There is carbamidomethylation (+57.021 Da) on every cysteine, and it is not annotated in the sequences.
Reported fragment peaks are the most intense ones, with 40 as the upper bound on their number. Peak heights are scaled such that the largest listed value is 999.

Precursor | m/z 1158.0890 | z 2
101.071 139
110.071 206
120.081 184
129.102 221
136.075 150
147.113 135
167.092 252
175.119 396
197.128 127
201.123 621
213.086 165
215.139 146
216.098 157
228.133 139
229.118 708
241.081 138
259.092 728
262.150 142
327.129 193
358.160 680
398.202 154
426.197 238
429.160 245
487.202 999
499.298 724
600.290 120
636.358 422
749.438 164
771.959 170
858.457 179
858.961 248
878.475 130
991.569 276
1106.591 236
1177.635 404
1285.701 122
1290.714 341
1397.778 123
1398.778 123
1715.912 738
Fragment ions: immonium Q = 101.071; immonium H = 110.071; y1 = 175.119; int PV = 197.128; a2 = 201.123; int PD = 213.086; int VQ = 228.133; b2 = 229.118; int EE-18 = 241.081; int EE = 259.092; int PDN = 327.129; b3 = 358.160; int PDNV = 426.197; b4 = 487.202; y4 = 499.298; b5 = 600.290; y5 = 636.358; y6 = 749.438; y15^2 = 858.457; y15^2 M+1 = 858.961; y7 = 878.475; y8 = 991.569; y9 = 1106.591; y10 = 1177.635; y11 = 1290.714; y15 = 1715.912
Interpretation: DLEEIPDNVIADLEIHPVQR (very high)
Modifications: none | Calculated mass: 2314.1805 Da | Precursor error: -7.4 ppm | Explained intensity: 80% | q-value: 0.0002 | Precursor neutral mass: 2314.163 Da | Order not shown by the fragments: D1-L2, P6-V9, P17-Q19

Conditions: Digestion: trypsin. Instrument used: Q Exactive HF. Fragmentation used: HCD.